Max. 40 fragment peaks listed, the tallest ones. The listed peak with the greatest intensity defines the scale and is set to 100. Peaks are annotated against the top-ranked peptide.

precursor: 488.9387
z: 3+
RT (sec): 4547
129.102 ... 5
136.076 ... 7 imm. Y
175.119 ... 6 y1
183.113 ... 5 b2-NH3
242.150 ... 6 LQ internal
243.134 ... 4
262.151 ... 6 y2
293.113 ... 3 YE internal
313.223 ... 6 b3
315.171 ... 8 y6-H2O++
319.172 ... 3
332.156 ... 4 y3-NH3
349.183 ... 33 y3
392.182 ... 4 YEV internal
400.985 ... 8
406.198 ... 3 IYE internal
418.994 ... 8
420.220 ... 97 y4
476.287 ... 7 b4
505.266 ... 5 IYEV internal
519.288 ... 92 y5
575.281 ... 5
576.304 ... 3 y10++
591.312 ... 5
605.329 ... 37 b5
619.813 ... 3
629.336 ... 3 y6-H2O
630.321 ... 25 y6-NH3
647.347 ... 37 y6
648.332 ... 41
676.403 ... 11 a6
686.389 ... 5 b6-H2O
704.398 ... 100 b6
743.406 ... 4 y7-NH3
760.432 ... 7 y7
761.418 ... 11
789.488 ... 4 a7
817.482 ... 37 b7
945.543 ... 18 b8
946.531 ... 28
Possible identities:
#1 KAIYEVLQVASSR at M+1 (75%)
#2 KAIYEVLQ(+0.98)VASSR (15%)
Organism: Homo sapiens
Precursor neutral mass: 1463.794 Da (M+1 peak)

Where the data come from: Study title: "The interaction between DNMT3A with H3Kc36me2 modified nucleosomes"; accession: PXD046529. Taxon: Homo sapiens. Sample details: material: recombinant DNMT3A1 (1-427) in complex with H3Kc36me2 nucleosomes; treatment: EDC/sulfo-NHS cross-linking; extract: gel bands above DNMT3A1 1-427, tryptic digest. Proteins were proteolysed with trypsin. Data were collected on Orbitrap Fusion Lumos.